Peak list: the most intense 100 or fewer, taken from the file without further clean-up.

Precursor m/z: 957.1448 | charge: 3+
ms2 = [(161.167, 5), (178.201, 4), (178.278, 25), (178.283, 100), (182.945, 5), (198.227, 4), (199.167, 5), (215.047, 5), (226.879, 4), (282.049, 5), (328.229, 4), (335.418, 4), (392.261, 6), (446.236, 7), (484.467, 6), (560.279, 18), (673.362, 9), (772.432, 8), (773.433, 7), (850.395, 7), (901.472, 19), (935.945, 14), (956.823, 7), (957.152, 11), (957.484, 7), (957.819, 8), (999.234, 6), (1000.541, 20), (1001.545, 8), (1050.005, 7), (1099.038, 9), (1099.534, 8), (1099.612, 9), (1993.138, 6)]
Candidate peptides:
1. LSSAFTQDYTQTGGIEAVVEVLNGVDR [very likely]
Theoretical neutral mass: 2868.4141 Da
Explained intensity: 36%
Protein match: Flagellar motor switch protein FliG (fliG, P23448)
Organism: Bacillus subtilis
Order taken from the database: L1-D8, Y9-A17, G24-R27
Identified fragments:
446.24: y4
560.28: y5
673.36: y6
772.43: y7
773.43: y7 13C
850.40: b8
901.47: y8
957.15: precursor+++
957.48: precursor+++ 13C
957.82: precursor+++ 13C2
1000.54: y9
1001.55: y9 13C
1099.61: y10

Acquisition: The analysed material came from Bacillus subtilis subsp. subtilis str. 168. Conditions of this sample: strain: 168; material: cells, soluble proteome; treatment: in-cell crosslinking with DSSO; extract: crosslinked peptides enriched by cation exchange and size exclusion chromatography. The peptides result from digestion with trypsin. Measured on Orbitrap Fusion Lumos.